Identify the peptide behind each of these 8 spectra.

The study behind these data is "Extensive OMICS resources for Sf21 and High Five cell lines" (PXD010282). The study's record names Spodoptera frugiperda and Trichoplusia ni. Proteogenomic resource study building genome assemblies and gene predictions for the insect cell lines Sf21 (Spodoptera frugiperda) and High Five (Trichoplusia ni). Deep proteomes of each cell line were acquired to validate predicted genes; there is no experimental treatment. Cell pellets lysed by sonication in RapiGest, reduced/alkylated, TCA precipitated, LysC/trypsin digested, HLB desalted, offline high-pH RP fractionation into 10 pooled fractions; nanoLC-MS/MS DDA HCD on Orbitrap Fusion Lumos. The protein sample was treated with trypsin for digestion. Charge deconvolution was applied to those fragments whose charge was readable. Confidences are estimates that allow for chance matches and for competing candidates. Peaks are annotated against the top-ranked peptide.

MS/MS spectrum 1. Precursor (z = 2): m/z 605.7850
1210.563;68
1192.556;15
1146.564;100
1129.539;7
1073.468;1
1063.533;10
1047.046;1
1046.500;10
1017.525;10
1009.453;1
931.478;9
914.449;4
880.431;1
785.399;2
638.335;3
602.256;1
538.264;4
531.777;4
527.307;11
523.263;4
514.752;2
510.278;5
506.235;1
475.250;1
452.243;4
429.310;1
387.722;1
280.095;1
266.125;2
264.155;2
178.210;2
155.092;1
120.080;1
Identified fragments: 280.095: y2 | 527.307: b4 | 264.155: b4^2+ | 931.478: b7 | 523.263: b8^2+ | 510.278: b4-NH3 | 638.335: b5-NH3 | 785.399: b6-NH3 | 914.449: b7-NH3 | 514.752: b8-NH3^2+ | 1210.563: prec | 120.080: F immonium
Sequence: RRVDQFENM(+15.99)
Assignment confidence: 90%
Modifications: oxidation on M9; Elemental formula: C49H79N17O17S; Calculated monoisotopic mass: 1209.5561 Da; Bond coverage: 3 of 8; Stretches of unproven order: R1-D4, Q5-E7

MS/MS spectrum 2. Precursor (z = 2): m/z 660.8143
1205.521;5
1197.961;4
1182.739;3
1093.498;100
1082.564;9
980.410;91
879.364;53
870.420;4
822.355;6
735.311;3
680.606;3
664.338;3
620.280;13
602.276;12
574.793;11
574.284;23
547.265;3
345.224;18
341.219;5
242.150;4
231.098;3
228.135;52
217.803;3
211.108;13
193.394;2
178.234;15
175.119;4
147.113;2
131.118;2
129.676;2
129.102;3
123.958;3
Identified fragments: 175.119: y1 | 345.224: y3 | 620.280: y5 | 735.311: y6 | 879.364: y8 | 980.410: y9 | 1093.498: y10 | 228.135: b2 | 341.219: b3 | 602.276: y5-H2O | 211.108: b2-NH3 | 242.150: int. QL
Sequence: VQLTGSDC(+57.02)DGIR
Assignment confidence: 99%
Modifications: carbamidomethylation on C8; Elemental formula: C52H89N17O21S; Calculated monoisotopic mass: 1319.6140 Da; Bond coverage: 7 of 11; Stretches of unproven order: V1-Q2, G5-S6, C8-D9, G10-I11

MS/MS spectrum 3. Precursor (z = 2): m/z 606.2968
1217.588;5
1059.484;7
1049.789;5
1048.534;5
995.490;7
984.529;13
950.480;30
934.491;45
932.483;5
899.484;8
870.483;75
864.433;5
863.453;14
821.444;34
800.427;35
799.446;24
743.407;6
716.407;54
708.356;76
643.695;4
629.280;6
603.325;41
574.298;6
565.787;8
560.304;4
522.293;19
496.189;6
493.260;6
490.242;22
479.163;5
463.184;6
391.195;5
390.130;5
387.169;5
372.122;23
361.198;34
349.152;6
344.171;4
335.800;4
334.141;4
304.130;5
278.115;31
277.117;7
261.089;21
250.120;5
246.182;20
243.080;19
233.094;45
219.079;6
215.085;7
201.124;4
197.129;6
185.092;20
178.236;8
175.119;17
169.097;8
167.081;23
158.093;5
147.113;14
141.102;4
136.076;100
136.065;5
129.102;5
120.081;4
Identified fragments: 175.119: y1 | 361.198: y2 | 490.242: y3 | 603.325: y4 | 716.407: y5 | 863.453: y6 | 934.491: y7 | 1048.534: y8 | 278.115: b2 | 349.152: b3 | 496.189: b4 | 158.093: y1-NH3 | 344.171: y2-NH3 | 799.446: y6-CH4SO | 870.483: y7-CH4SO | 984.529: y8-CH4SO | 261.089: b2-NH3 | 479.163: b4-NH3 | 250.120: a2 | 574.298: prec-CH4SO^2+ | 136.076: Y immonium
Sequence: YNAM(+15.99)ILEWR
Assignment confidence: 99%
Modifications: oxidation on M4; Elemental formula: C55H82N14O15S; Calculated monoisotopic mass: 1210.5805 Da; Bond coverage: 8 of 8; Stretches of unproven order: none

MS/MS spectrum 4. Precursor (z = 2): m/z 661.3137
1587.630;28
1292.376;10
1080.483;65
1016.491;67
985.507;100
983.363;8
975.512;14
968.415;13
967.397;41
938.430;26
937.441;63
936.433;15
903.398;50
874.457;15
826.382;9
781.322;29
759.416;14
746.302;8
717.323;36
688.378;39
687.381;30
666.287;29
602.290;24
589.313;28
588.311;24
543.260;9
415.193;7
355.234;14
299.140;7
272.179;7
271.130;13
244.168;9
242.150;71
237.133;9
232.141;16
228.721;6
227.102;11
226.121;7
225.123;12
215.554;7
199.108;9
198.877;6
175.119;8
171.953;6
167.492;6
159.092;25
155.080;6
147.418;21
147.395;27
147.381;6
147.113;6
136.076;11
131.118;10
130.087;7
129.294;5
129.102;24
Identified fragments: 175.119: y1 | 666.287: y6 | 781.322: y7 | 967.397: y8 | 1080.483: y9 | 242.150: b2 | 355.234: b3 | 602.290: y6-CH4SO | 903.398: y8-CH4SO | 225.123: b2-NH3 | 543.260: int. QLWD | 159.092: W immonium
Sequence: LQLWDTGGM(+15.99)ER
Assignment confidence: 99%
Modifications: oxidation on M9; Elemental formula: C56H88N16O19S; Calculated monoisotopic mass: 1320.6132 Da; Bond coverage: 5 of 10; Stretches of unproven order: L1-Q2, T6-E10

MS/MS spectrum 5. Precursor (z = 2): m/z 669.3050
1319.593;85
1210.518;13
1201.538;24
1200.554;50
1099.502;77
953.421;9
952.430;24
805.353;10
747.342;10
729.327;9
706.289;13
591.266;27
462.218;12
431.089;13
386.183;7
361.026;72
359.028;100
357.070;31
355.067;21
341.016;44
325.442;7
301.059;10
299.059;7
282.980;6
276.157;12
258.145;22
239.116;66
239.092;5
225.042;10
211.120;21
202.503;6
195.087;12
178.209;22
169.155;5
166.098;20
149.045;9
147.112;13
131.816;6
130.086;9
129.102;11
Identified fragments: 147.112: y1 | 276.157: y2 | 462.218: y4 | 591.266: y5 | 706.289: y6 | 805.353: y7 | 952.430: y8 | 1099.502: y9 | 1200.554: y10 | 239.116: b2 | 386.183: b3 | 747.342: b6 | 129.102: y1-H2O | 130.086: y1-NH3 | 258.145: y2-H2O | 729.327: b6-H2O | 211.120: a2
Sequence: HTFFVDEGEEK
Assignment confidence: 99%
Modifications: none; Elemental formula: C60H84N14O21; Calculated monoisotopic mass: 1336.5935 Da; Bond coverage: 9 of 10; Stretches of unproven order: G8-E9

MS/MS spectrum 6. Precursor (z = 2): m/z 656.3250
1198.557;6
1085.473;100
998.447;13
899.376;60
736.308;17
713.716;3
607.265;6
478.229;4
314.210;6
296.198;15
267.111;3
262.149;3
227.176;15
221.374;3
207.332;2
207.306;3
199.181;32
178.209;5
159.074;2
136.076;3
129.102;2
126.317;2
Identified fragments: 262.149: y2 | 478.229: y4 | 607.265: y5 | 736.308: y6 | 899.376: y7 | 998.447: y8 | 1085.473: y9 | 1198.557: y10 | 227.176: b2 | 314.210: b3 | 296.198: b3-H2O | 199.181: a2 | 136.076: Y immonium
Sequence: LLSVYEESESR
Assignment confidence: 99%
Modifications: none; Elemental formula: C56H90N14O22; Calculated monoisotopic mass: 1310.6354 Da; Bond coverage: 8 of 10; Stretches of unproven order: S8-E9, S10-R11

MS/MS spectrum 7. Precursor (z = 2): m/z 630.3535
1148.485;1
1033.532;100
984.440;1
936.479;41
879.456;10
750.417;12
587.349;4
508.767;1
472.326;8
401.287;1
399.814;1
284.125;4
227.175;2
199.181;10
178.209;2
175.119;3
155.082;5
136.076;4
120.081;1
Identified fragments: 175.119: y1 | 401.287: y3 | 472.326: y4 | 587.349: y5 | 750.417: y6 | 879.456: y7 | 936.479: y8 | 1033.532: y9 | 227.175: b2 | 199.181: a2 | 155.082: int. PG | 284.125: int. PGE | 136.076: Y immonium
Sequence: ILPGEYDALLR
Assignment confidence: 99%
Modifications: none; Elemental formula: C58H94N14O17; Calculated monoisotopic mass: 1258.6921 Da; Bond coverage: 8 of 10; Stretches of unproven order: none

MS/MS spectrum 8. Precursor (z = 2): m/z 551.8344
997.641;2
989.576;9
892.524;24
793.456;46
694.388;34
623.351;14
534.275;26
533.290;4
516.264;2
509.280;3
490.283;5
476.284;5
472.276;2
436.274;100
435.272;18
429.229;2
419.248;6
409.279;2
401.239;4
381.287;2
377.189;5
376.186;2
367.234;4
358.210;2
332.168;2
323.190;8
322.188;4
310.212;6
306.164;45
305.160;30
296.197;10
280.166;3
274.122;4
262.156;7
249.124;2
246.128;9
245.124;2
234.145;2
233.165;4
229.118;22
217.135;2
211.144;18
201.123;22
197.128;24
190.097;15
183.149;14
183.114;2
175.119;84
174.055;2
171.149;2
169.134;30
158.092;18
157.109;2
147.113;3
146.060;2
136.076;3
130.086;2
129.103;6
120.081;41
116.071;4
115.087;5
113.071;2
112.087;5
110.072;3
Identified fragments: 175.119: y1 | 476.284: y4 | 623.351: y5 | 694.388: y6 | 793.456: y7 | 892.524: y8 | 989.576: y9 | 211.144: b2 | 310.212: b3 | 409.279: b4 | 157.109: y1-H2O | 158.092: y1-NH3 | 245.124: y2-NH3 | 358.210: y3-NH3 | 183.149: a2 | 381.287: a4 | 169.134: int. PV-CO | 183.114: int. LS-H2O | 197.128: int. PV | 201.123: int. LS | 249.124: int. FT | 296.197: int. PVV | 367.234: int. PVVA | 112.087: R-NH3 immonium | 120.081: F immonium
Sequence: LPVVAFTLSR
Assignment confidence: 99%
Modifications: none; Elemental formula: C52H87N13O13; Calculated monoisotopic mass: 1101.6546 Da; Bond coverage: 7 of 9; Stretches of unproven order: T7-S9